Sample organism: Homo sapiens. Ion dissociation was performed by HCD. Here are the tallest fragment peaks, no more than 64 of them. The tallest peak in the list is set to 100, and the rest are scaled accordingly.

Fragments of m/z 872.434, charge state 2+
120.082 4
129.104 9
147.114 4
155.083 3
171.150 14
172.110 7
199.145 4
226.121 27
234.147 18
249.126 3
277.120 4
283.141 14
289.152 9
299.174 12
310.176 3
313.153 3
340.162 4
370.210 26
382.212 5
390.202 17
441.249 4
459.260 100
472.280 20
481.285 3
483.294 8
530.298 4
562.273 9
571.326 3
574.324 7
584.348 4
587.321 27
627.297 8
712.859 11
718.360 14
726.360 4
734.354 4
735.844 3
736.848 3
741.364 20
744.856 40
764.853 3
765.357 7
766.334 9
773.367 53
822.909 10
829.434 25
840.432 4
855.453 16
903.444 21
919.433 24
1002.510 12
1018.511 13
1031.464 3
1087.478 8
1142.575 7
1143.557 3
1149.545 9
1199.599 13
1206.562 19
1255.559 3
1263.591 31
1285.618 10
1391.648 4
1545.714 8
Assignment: VVGPQGGM[Oxidation]VGQMGAPQSK [low]; VVGPQGGMVGQM[Oxidation]GAPQSK [low]
Species: Homo sapiens
Annotation (first sequence):
459.260,y4
773.367,y16++
744.856,y15++
1263.591,y13
226.121,internal PQ
587.321,y6
903.444,y9
741.364,y16-CH4SO++
1206.562,y12
234.147,y2
718.360,y7
283.141,internal GPQ
171.150,a2
1199.599,y13-CH4SO
1002.510,y10
712.859,y15-CH4SO++
1285.618,b14
822.909,y17++
1149.545,y11
129.104,y1-H2O
1545.714,y16
1142.575,y12-CH4SO
382.212,internal VGPQ
1391.648,y14
840.432,parent-CH4SO++
530.298,y5
147.114,y1
340.162,internal GPQG
441.249,y4-H2O
199.145,b2
764.853,y16-NH3++
481.285,b5
155.083,internal GP
313.153,internal PQS
735.844,y15-H2O++